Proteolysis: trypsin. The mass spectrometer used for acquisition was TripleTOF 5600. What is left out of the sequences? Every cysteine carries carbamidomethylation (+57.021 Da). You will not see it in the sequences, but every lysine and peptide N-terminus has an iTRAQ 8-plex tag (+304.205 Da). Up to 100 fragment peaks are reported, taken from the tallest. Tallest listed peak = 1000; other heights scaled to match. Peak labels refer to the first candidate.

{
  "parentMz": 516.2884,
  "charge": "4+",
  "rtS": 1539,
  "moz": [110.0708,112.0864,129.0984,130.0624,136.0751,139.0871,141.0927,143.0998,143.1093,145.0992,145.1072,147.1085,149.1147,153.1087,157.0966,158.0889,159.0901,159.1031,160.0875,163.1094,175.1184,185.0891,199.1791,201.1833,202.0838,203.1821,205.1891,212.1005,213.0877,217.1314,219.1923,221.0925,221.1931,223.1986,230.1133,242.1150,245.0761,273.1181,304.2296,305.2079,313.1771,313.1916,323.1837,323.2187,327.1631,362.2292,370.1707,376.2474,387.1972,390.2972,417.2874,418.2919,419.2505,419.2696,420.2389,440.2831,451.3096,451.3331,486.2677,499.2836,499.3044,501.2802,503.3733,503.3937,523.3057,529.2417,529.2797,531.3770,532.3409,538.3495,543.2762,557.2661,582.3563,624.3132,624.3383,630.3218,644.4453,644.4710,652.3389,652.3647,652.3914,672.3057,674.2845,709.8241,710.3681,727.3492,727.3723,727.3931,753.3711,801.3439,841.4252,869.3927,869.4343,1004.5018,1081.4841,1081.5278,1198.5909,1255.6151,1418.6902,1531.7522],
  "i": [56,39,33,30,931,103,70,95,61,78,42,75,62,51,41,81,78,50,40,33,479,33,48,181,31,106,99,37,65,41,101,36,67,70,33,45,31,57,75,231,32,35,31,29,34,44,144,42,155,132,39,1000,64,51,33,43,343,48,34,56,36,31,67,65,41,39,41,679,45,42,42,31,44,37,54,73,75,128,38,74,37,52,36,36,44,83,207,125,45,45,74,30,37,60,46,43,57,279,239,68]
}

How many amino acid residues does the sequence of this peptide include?
It has 16 residues.

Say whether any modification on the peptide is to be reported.
Negative.

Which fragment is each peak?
{"y1+": 175.12, "y3+": 387.20, "y4+": 486.27, "y6+": 630.32, "y7+": 727.37, "y11+": 1198.59, "y12+": 1255.62, "y13+": 1418.69, "y14+": 1531.75, "b1+": 418.29, "b2+": 531.38, "b3+": 644.47, "y2-NH3+": 273.12, "y3-NH3+": 370.17, "a1+": 390.30, "a2+": 503.39, "internal GV": 157.10, "internal NS": 202.08, "internal PD": 213.09, "internal YG": 221.09, "internal PSG": 242.12, "Imm-R-NH3": 112.09, "Imm-Y": 136.08}

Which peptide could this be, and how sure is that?
LLIYGNSNRPSGVPDR (firm, 99%)

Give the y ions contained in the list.
y1, y3, y4, y6, y7, y11, y12, y13 and y14.

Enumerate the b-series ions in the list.
b1, b2 and b3.

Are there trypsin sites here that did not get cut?
The peptide contains none.

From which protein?
Ig-like domain-containing protein (A0ABI7ZXN7), residues 70 to 85.